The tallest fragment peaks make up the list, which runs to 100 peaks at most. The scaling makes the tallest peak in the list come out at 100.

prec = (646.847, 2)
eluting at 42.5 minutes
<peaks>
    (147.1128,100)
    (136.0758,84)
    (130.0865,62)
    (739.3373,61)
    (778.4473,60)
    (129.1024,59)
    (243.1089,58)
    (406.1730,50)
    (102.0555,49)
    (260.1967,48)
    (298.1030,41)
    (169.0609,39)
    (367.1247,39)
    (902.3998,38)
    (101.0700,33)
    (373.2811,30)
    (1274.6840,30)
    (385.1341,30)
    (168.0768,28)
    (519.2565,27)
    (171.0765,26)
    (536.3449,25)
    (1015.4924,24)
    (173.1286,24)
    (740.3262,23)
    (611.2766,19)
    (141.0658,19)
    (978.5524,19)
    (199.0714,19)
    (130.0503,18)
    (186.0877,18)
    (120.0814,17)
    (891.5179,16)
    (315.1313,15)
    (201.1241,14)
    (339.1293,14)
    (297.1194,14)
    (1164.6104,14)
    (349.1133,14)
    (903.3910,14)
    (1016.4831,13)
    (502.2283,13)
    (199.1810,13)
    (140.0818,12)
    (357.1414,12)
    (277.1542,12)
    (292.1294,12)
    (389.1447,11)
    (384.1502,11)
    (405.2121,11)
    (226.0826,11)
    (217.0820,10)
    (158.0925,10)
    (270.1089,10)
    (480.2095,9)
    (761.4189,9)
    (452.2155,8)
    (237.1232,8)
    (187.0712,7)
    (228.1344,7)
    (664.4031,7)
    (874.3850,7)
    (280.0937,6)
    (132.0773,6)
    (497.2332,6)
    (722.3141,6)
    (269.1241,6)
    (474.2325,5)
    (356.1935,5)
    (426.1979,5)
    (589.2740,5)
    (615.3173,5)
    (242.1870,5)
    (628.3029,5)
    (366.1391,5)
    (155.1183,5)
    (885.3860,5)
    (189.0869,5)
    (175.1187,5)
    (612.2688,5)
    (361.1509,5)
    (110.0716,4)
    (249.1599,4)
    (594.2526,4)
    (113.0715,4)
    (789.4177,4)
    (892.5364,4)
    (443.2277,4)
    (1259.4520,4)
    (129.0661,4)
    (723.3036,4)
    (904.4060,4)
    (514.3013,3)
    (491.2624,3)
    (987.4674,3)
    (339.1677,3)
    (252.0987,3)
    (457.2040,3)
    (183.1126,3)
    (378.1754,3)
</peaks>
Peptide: QGESLNQYLIK
Posterior probability: 99%
Not ruled out: none close
PTMs: none
Chemical formula: C57H93N15O19
Matched intensity: 73%
Bond coverage: 8 of 10
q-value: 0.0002
Measured neutral mass: 1291.679 Da
What each peak is: y1 at 147.1128 | imm Y at 136.0758 | y1-NH3 at 130.0865 | b7-H2O at 739.3373 | y6 at 778.4473 | y1-H2O at 129.1024 | int(NQ) at 243.1089 | int(NQY) at 406.1730 | imm E at 102.0555 | y2 at 260.1967 | b3-NH3 at 298.1030 | b2-NH3 at 169.0609 | b8-H2O at 902.3998 | a1 at 101.0700 | y3 at 373.2811 | b4-NH3 at 385.1341 | b2-H2O at 168.0768 | int(LNQY) at 519.2565 | y4 at 536.3449 | b9-H2O at 1015.4924 | int(SL-CO) at 173.1286 | b7-NH3 at 740.3262 | b6-H2O at 611.2766 | y8 at 978.5524 | int(ES-H2O) at 199.0714 | b2 at 186.0877 | b3 at 315.1313 | int(SL) at 201.1241 | b3-H2O at 297.1194 | b8-NH3 at 903.3910 | int(YL) at 277.1542 | int(QY) at 292.1294 | b4-H2O at 384.1502 | int(QYL) at 405.2121 | int(ES) at 217.0820 | a2 at 158.0925 | y6-NH3 at 761.4189 | int(GE) at 187.0712 | int(LN) at 228.1344 | y5 at 664.4031 | b5-H2O at 497.2332 | int(LNQ) at 356.1935 | y2-H2O at 242.1870 | int(ES-CO) at 189.0869 | b6-NH3 at 612.2688 | int(YL-CO) at 249.1599 | int(SLNQ) at 443.2277 | int(SL-H2O) at 183.1126

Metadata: The sample: organism: Treponema pedis; material: cell pellet. The protein sample was treated with trypsin for digestion. Acquired on Q Exactive.